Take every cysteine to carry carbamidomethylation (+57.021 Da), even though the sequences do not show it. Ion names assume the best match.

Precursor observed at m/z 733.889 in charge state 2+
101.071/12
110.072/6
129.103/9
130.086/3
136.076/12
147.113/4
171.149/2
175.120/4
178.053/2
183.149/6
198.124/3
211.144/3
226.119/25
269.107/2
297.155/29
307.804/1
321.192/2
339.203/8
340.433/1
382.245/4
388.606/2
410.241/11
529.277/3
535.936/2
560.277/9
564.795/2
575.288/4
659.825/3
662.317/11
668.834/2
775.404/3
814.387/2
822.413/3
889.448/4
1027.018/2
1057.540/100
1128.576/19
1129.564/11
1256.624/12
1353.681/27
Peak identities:
  175.120 y1
  575.288 y6
  662.317 y7
  775.404 y8
  889.448 y9
  1057.540 y11
  529.277 y11^2+
  1128.576 y12
  564.795 y12^2+
  1256.624 y13
  1353.681 y14
  211.144 b2
  339.203 b3
  410.241 b4
  668.834 y14-17^2+
  321.192 b3-18
  183.149 a2
  382.245 a4
  198.124 internal-PQ-28
  226.119 internal-PQ
  297.155 internal-PQA
  101.071 imm. Q
Rank 1: IPQAPANLSAGSANR (firm)
Formula: C61H103N21O21
Share of listed intensity explained: 79%
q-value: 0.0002
Source protein: Nucleoporin (Tb04.1D20.150, Q57Y35)
Position in protein: 276-290
Order not shown by the fragments: P5-A6, A10-N14

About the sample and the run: The sample is from Trypanosoma brucei. Conditions of this sample: material: cells; time: bloodstream form. enzyme=trypsin. For these measurements the instrument was Q Exactive. Fragment peaks have been charge-reduced to 1+ wherever their charge could be determined.